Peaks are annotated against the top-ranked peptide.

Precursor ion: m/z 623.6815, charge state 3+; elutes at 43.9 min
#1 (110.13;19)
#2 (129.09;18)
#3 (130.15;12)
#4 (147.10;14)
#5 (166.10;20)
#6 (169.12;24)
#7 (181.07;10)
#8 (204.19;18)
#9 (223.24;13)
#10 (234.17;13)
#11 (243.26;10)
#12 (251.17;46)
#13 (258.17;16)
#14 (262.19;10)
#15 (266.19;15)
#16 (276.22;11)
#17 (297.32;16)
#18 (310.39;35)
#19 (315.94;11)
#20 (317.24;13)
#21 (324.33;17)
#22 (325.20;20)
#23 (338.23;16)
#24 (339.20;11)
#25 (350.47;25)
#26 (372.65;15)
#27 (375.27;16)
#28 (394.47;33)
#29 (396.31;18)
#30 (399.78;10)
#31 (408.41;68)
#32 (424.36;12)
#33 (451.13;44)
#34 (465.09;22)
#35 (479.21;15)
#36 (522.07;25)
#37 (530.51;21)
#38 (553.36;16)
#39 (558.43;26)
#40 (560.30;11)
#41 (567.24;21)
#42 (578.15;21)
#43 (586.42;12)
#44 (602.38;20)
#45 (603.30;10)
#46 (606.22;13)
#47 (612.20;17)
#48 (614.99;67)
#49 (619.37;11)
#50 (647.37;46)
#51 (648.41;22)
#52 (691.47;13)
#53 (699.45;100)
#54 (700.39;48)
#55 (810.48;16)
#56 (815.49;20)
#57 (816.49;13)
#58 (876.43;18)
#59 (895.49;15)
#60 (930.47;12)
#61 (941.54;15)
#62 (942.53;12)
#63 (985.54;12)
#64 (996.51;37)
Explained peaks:
imm(H): 110.13
y1-18: 129.09
y1: 147.10
y2-18: 258.17
b2: 266.19
y2: 276.22
b8^3+: 310.39
b5^2+: 324.33
y7^2+: 350.47
y3: 375.27
b7^2+: 408.41
b3: 451.13
b8^2+: 465.09
b9^2+: 522.07
y6: 602.38
y6 isotope: 603.30
y12^2+: 612.20
a5: 619.37
b5: 647.37
b5 isotope: 648.41
b13^2+: 691.47
y7: 699.45
y7 isotope: 700.39
y8-17: 810.48
b7: 815.49
b7 isotope: 816.49
y9: 941.54
First choice: HQK[Carbamidomethyl]PVPALNQPGGIVEK
Probability correct: 70%
Observed mass: 1868.023 Da

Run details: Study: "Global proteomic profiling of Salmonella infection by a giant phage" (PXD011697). Experimental condition: organism: Salmonella enterica serovar Typhimurium; material: cells; medium: M9CA medium with glucose. The enzyme used for digestion was trypsin. Acquisition was done on Orbitrap Fusion Lumos. Expect fragment mass errors of up to 0.5 m/z.